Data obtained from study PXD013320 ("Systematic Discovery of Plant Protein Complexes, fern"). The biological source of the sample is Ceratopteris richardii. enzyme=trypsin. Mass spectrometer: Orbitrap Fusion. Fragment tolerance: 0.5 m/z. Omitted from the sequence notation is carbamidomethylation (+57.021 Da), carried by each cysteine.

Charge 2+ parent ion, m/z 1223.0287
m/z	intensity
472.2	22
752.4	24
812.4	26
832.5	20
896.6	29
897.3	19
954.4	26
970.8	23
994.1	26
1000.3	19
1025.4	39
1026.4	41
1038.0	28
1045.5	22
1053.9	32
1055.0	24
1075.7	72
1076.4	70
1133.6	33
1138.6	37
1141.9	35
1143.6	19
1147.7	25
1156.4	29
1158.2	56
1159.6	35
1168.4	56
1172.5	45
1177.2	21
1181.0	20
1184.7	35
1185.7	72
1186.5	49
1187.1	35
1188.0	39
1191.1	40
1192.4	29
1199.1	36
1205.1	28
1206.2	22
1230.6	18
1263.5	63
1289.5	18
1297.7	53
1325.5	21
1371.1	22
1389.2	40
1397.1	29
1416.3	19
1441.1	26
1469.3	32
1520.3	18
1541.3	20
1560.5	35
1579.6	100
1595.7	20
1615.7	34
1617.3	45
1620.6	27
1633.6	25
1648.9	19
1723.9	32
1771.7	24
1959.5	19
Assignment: [Acetyl]-SLENDGTASTGDVMEGSNNVSYR
Confidence: probable
Close rivals: n/a
Modifications: acetylation on the N-terminus
Elemental formula: C97H153N29O43S
Theoretical neutral mass: 2444.0398 Da
Mass error: +1.3 ppm
Matched intensity: 16%
Backbone bonds with an ion: 6 of 22
Protein match: inorganic diphosphatase (KP509_31G055200, A0A8T2QYG7)
Residues: 2-24
Order taken from the database: S1-A8, S9-G11, D12-V13, G16-S17, N18-R23
Assignments:
mz,ion
1075.7,b11
1172.5,b12-H2O
1025.4,y9
1615.7,y15
1156.4,y10
896.6,y8
812.4,b8-H2O
752.4,y6
1000.3,b10-H2O
1289.5,b13